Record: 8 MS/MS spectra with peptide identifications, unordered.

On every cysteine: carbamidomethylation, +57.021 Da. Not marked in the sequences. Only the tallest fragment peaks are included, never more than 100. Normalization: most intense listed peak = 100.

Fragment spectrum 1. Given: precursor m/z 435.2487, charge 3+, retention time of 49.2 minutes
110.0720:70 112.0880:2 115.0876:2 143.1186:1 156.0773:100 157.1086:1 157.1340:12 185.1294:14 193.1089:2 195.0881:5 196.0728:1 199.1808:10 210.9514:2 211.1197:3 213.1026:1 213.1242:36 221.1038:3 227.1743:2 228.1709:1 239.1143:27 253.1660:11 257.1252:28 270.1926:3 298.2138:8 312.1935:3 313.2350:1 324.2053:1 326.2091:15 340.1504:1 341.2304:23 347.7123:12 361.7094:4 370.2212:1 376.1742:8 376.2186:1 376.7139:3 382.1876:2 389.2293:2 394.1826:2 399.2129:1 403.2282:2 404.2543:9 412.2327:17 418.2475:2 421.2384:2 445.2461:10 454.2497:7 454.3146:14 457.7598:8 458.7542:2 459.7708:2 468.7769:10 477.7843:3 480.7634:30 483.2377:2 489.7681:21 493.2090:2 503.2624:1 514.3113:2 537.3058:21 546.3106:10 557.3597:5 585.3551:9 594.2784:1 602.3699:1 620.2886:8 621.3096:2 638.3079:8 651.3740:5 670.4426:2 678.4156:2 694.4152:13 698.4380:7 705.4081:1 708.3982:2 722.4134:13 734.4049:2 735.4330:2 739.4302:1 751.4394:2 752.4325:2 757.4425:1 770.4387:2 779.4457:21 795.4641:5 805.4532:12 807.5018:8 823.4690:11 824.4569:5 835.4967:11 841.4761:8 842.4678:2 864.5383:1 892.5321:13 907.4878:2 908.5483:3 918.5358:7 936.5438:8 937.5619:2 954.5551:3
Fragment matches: imm H = 110.0720, imm R-NH3 = 112.0880, y1 = 156.0773, a2 = 185.1294, int(LL-CO) = 199.1808, b2 = 213.1242, int(LL) = 227.1743, y2-H2O = 239.1143, y2 = 257.1252, int(LR) = 270.1926, a3 = 298.2138, b3 = 326.2091, int(ALR) = 341.2304, y3-H2O = 376.1742, int(PFH) = 382.1876, y3 = 394.1826, y7-H2O 2+ = 445.2461, y7 2+ = 454.2497, int(LALR) = 454.3146, y8-H2O 2+ = 480.7634, int(PFHT) = 483.2377, y8 2+ = 489.7681, int(LRPF) = 514.3113, y9-H2O 2+ = 537.3058, y9 2+ = 546.3106, y5 = 638.3079, y7 = 907.4878
Likeliest peptide: [+42.0106]-GLLALRPFHTH (0.99)
Theoretical neutral mass: 1302.7197 Da
Intensity explained: 58%

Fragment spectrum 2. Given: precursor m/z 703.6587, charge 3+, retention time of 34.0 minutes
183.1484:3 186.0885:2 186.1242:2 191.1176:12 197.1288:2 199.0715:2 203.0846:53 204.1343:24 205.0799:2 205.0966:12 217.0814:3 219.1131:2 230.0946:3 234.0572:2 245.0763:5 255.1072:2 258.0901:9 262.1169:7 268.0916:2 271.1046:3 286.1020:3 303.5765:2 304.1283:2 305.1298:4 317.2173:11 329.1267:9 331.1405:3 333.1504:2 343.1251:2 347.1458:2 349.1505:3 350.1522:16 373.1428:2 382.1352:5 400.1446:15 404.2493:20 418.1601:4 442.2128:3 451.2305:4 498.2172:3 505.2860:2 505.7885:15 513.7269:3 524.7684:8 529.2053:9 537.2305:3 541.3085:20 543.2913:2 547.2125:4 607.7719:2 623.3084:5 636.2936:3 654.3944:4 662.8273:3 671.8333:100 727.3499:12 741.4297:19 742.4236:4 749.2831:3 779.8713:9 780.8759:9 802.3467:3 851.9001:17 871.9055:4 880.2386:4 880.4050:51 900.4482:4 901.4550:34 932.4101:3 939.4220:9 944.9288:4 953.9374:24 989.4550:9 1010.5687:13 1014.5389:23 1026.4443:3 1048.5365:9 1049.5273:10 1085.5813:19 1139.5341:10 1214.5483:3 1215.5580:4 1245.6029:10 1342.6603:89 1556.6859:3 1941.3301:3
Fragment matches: y2-H2O = 186.1242, int(AF-CO) = 191.1176, int(SE-H2O) = 199.0715, b2 = 203.0846, y2 = 204.1343, int(FG) = 205.0966, int(SE) = 217.0814, int(AF) = 219.1131, int(PC-CO) = 230.0946, int(PC) = 258.0901, int(FGG) = 262.1169, y3 = 317.2173, int(PCA) = 329.1267, int(FGGS) = 349.1505, b3 = 350.1522, y4 = 404.2493, int(PCAL) = 442.2128, y8 2+ = 451.2305, y5 = 541.3085, y10 2+ = 543.2913, y11 2+ = 623.3084, y18 3+ = 636.2936, y6 = 654.3944, y12-H2O 2+ = 662.8273, y12 2+ = 671.8333, y13-H2O 2+ = 727.3499, y7 = 741.4297, b8-H2O = 749.2831, y14 2+ = 779.8713, y16 2+ = 851.9001, y17 2+ = 880.4050, y8 = 901.4550, y18-H2O 2+ = 944.9288, y18 2+ = 953.9374, y19 2+ = 989.4550, y9 = 1014.5389, y10 = 1085.5813, y11 = 1245.6029, y12 = 1342.6603
Likeliest peptide: MAFGGSSEPCALCSLHSIGK (0.99)
Theoretical neutral mass: 2107.9489 Da
Intensity explained: 75%

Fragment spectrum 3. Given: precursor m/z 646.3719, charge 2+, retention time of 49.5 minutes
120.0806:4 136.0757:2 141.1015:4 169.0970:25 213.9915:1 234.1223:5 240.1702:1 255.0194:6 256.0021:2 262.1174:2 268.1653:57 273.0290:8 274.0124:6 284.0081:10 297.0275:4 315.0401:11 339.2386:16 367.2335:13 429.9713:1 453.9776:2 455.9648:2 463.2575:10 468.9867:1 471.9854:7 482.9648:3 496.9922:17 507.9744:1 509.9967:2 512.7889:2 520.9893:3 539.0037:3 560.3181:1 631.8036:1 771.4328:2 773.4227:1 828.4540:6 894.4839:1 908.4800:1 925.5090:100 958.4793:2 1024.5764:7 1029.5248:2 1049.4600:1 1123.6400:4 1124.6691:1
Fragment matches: a2 = 141.1015, b2 = 169.0970, a3 = 240.1702, b3 = 268.1653, a4 = 339.2386, b4 = 367.2335, y9 2+ = 463.2575, y10 2+ = 512.7889, y7 = 771.4328, y8 = 828.4540, y9-NH3 = 908.4800, y9 = 925.5090, y10 = 1024.5764, y11 = 1123.6400
Likeliest peptide: PAVVPGPSLEVAR (0.90)
Theoretical neutral mass: 1290.7296 Da
Intensity explained: 68%

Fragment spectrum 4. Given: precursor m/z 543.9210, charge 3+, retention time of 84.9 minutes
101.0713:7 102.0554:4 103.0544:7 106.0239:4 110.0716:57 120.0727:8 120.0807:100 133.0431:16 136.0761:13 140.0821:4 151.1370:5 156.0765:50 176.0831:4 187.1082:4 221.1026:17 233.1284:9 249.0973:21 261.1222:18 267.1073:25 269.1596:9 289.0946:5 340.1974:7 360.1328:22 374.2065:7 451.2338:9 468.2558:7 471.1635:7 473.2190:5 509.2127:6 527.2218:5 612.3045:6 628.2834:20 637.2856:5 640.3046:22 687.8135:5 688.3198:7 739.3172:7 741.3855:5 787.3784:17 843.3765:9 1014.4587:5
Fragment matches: imm Q = 101.0713, a1 = 102.0554, imm H = 110.0716, imm F = 120.0807, imm C(cam) = 133.0431, imm Y = 136.0761, y1 = 156.0765, int(PY-CO) = 233.1284, b2-H2O = 249.0973, int(PY) = 261.1222, b2 = 267.1073, y2 = 269.1596, int(QC) = 289.0946, y3 = 340.1974, int(CQA) = 360.1328, int(PYL) = 374.2065, y4-NH3 = 451.2338, y4 = 468.2558, int(CQAI) = 473.2190, b4-H2O = 509.2127, b4 = 527.2218, y5 = 628.2834, b5 = 640.3046, y6-NH3 = 739.3172, b6 = 787.3784, y7 = 843.3765
Likeliest peptide: EHPYLFSQCQAIH (0.99)
Theoretical neutral mass: 1628.7406 Da
Intensity explained: 84%

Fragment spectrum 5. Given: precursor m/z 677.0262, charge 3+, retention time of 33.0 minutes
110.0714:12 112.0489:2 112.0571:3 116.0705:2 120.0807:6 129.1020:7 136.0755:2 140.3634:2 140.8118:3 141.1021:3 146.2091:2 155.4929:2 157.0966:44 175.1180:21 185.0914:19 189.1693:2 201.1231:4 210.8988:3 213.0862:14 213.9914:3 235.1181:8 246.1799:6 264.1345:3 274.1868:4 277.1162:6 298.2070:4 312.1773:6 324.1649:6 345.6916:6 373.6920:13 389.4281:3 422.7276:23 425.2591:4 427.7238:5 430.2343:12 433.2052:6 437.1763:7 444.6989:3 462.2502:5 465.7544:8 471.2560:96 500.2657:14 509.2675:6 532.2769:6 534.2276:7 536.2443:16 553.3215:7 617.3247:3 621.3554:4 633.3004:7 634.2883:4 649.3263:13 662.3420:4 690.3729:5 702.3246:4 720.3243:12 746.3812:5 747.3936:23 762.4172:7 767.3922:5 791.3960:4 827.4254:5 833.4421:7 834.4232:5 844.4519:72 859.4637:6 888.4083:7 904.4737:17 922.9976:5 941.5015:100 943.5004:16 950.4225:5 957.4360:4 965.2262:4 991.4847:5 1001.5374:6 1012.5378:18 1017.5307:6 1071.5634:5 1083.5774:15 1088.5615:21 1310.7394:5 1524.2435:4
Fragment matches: imm H = 110.0714, a2 = 157.0966, y1 = 175.1180, b2 = 185.0914, int(PD) = 213.0862, b3-H2O = 264.1345, y2 = 312.1773, int(SHV) = 324.1649, y5 2+ = 345.6916, y7 2+ = 422.7276, y3 = 425.2591, int(PDSH) = 437.1763, y8 2+ = 471.2560, b10-H2O 2+ = 500.2657, b10 2+ = 509.2675, int(PPDSH) = 534.2276, int(PDSHV) = 536.2443, y4 = 553.3215, int(PPDSHV) = 633.3004, int(PDSHVL) = 649.3263, y5 = 690.3729, b7-H2O = 702.3246, b7 = 720.3243, y6 = 747.3936, y7-NH3 = 827.4254, y7 = 844.4519, b17 2+ = 859.4637, y17 2+ = 922.9976, y8 = 941.5015, y9 = 1012.5378, b10 = 1017.5307, y10 = 1083.5774, b11 = 1088.5615
Likeliest peptide: SPPDSHVLLAAPPGHQLHR (0.99)
Theoretical neutral mass: 2028.0653 Da
Intensity explained: 71%

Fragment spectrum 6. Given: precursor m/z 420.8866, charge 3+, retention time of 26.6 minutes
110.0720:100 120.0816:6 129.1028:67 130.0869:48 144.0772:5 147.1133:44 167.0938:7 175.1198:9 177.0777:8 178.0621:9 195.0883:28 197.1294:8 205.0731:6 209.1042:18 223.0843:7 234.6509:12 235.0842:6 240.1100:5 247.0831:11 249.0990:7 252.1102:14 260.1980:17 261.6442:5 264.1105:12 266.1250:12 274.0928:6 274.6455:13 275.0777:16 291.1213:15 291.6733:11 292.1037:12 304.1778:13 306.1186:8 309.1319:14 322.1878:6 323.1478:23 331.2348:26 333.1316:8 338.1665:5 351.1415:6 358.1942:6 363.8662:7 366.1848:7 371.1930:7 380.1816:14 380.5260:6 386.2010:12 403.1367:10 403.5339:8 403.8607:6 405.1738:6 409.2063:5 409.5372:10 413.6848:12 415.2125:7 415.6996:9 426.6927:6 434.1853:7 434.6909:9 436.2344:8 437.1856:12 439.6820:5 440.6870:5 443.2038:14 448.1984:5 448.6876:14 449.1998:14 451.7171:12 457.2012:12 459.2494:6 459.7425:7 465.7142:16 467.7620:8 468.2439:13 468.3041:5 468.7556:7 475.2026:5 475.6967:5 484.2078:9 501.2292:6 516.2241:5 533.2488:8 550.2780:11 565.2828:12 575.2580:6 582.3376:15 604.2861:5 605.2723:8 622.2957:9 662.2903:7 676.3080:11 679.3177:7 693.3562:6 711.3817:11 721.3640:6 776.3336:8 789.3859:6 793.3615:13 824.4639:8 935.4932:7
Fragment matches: imm H = 110.0720, y1-H2O = 129.1028, y1-NH3 = 130.0869, a2 = 144.0772, y1 = 147.1133, int(GH-CO) = 167.0938, int(GH) = 195.0883, int(HA) = 209.1042, y4 2+ = 234.6509, int(NH) = 252.1102, y2 = 260.1980, int(HQ) = 266.1250, b3-H2O = 291.1213, y5 2+ = 291.6733, b3-NH3 = 292.1037, b3 = 309.1319, int(HAL) = 322.1878, int(GHQ) = 323.1478, y3 = 331.2348, y9 3+ = 363.8662, int(QLE) = 371.1930, precursor-NH3 3+ = 415.2125, int(GHQL) = 436.2344, b8-NH3 2+ = 457.2012, b8 2+ = 465.7142, y8-H2O 2+ = 467.7620, b9 2+ = 501.2292, b5-NH3 = 533.2488, b5 = 550.2780, y5 = 582.3376, b6-NH3 = 662.2903, b6 = 679.3177, y6 = 711.3817, b7-NH3 = 776.3336, b7 = 793.3615, y7 = 824.4639, y8-NH3 = 935.4932
Likeliest peptide: NGHQLENHALK (0.99)
Theoretical neutral mass: 1259.6371 Da
Intensity explained: 55%

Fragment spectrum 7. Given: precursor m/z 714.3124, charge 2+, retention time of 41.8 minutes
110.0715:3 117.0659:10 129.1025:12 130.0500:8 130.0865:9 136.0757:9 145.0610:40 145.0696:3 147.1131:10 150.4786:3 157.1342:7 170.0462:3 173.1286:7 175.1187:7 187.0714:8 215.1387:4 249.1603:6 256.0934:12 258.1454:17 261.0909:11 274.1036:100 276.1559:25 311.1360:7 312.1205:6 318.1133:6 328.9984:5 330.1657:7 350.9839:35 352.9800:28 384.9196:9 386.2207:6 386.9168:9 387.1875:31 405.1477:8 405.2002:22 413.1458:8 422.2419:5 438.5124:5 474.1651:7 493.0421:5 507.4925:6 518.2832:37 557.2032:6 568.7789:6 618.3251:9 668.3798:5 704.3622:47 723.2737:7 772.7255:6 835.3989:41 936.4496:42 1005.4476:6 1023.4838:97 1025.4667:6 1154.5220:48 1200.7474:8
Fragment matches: a2 = 117.0659, y1-H2O = 129.1025, y1-NH3 = 130.0865, b2 = 145.0610, y1 = 147.1131, int(GE) = 187.0714, b3-H2O = 256.0934, y2-H2O = 258.1454, int(EM) = 261.0909, b3 = 274.1036, y2 = 276.1559, int(GEM) = 318.1133, y3-H2O = 387.1875, b4 = 405.1477, y3 = 405.2002, b5-H2O = 474.1651, y4 = 518.2832, y5 = 704.3622, y6 = 835.3989, y7 = 936.4496, y8 = 1023.4838, y9 = 1154.5220
Likeliest peptide: SGEMSTMWLEEK (0.99)
Theoretical neutral mass: 1426.6109 Da
Intensity explained: 71%

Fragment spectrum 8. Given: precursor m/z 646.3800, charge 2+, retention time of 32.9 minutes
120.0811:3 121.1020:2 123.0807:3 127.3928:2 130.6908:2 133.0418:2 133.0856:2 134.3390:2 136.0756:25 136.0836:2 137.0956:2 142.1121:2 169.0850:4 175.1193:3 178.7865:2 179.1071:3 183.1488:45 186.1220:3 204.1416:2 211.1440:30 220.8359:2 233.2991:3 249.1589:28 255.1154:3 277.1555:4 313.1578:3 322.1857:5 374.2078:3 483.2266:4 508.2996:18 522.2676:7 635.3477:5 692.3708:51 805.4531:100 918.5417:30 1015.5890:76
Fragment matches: imm F = 120.0811, imm Y = 136.0756, y1 = 175.1193, int(LP-CO) = 183.1488, int(LP) = 211.1440, a2 = 249.1589, b2 = 277.1555, y2 = 322.1857, b3 = 374.2078, y9 2+ = 508.2996, y4 = 522.2676, y5 = 635.3477, y6 = 692.3708, y7 = 805.4531, y8 = 918.5417, y9 = 1015.5890
Likeliest peptide: YLPILGLAEFR (0.90)
Theoretical neutral mass: 1290.7336 Da
Intensity explained: 90%

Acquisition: Species sampled: Homo sapiens. Fragmentation was done with HCD.